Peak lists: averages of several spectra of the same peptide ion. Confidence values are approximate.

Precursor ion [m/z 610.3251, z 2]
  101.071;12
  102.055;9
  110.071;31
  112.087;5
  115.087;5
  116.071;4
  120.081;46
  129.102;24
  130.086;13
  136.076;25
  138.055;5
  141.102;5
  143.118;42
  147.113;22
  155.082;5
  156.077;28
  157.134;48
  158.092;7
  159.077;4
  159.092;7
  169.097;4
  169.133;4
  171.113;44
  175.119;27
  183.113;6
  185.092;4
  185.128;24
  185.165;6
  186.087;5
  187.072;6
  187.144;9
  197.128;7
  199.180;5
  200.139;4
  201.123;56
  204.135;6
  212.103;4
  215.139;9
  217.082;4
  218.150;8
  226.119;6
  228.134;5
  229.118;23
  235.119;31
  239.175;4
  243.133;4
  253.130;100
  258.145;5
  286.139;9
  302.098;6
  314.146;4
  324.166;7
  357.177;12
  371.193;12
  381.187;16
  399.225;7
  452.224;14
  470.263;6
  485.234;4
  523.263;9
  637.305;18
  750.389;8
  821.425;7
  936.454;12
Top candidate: VAIDAINAAGAPH
Confidence: very high
Elemental formula: C53H86N16O17
Calculated mass: 1218.6357 Da
Cleavages seen: 11 of 12
Order not fixed by the main ion series: V1-A2
Annotated peaks:
y2	253.130
b2	171.113
a2	143.118
y2-H2O	235.119
imm H	110.071
y1	156.077
y7	637.305
y4	381.187
y5	452.224
y10	936.454
int AIDA	371.193
y6	523.263
y8	750.389
b4	399.225
y9	821.425
y3	324.166
int GAP	226.119
b5	470.263
int NAAG	314.146

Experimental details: Sample source (organism): Escherichia coli. Fragmentation mode: HCD.